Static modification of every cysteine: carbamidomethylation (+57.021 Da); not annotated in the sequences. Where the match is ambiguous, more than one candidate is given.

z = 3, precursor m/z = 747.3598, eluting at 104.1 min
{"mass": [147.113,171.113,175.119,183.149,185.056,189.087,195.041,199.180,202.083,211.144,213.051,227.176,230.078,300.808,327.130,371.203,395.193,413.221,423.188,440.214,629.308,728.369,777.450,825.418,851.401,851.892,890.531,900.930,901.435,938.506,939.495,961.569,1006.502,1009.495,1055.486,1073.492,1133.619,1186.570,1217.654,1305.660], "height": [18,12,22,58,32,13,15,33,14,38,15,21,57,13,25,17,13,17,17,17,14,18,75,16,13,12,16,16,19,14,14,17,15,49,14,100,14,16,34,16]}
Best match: DNPLVNYTHLPTEIM[+15.9949]DHSK [0.90]
Molecular formula: C97H150N26O33S
Calculated monoisotopic mass: 2239.0579 Da
Intensity explained: 42%
Species: Rattus norvegicus
Order not fixed by the main ion series: D1-N2, N6-H9, P11-D16, H17-S18
Annotated peaks: 147.113: y(1), 202.083: a(2), 213.051: b(2)-17, 230.078: b(2), 327.130: b(3), 371.203: y(3), 423.188: b(4)-17, 440.214: b(4), 851.401: y(14)(2+), 900.930: y(15)(2+), 901.435: y(15)(2+) 13C, 1009.495: y(9)-64, 1055.486: y(9)-18, 1073.492: y(9), 1186.570: y(10)

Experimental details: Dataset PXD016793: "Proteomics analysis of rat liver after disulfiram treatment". Sample origin: Rattus norvegicus. Experimental condition: strain: Sprague-Dawley; material: liver; treatment: disulfiram; dose: 100 mg/kg body weight; medium: standard diet; time: 12 weeks. The protein sample was treated with trypsin for digestion. Fragmentation was carried out by HCD, with Q Exactive as the instrument.